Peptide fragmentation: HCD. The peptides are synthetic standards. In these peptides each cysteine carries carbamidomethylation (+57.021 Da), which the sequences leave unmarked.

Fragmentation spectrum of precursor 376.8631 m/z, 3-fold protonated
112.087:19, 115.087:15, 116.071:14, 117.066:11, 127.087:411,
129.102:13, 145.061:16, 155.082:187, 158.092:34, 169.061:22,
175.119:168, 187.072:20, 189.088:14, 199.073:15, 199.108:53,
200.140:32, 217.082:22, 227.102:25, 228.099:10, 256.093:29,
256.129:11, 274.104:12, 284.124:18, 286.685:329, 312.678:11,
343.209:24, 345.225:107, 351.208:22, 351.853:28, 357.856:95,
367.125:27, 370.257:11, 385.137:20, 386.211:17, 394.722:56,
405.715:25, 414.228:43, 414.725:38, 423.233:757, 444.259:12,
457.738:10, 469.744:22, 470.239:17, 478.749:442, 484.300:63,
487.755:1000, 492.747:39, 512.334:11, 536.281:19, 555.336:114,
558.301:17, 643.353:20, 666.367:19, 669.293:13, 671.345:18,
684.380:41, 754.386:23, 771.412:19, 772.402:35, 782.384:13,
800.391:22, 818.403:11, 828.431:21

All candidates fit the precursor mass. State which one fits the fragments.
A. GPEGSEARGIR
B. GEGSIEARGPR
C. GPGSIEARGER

Which one? A, GPEGSEARGIR.

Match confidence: 0.99
Peak assignments:
112.087  imm R-NH3
117.066  internal GS-CO
127.087  a2
145.061  internal GS
155.082  b2
158.092  y1-NH3
169.061  internal EG-H2O
175.119  y1
187.072  internal EG
189.088  internal SE-CO
199.073  internal SE-H2O
199.108  internal PE-CO
217.082  internal SE
227.102  internal PE
256.093  internal EGS-H2O
256.129  a3
274.104  internal EGS
284.124  b3
286.685  y5++
345.225  y3
351.208  y6++
357.856  y10+++
386.211  y7-NH3++
394.722  y7++
414.228  y8-H2O++
423.233  y8++
478.749  y9-H2O++
484.300  y4-NH3
487.755  y9++
536.281  y10++
555.336  y5-NH3
684.380  y6-NH3
771.412  y7-NH3
828.431  y8-NH3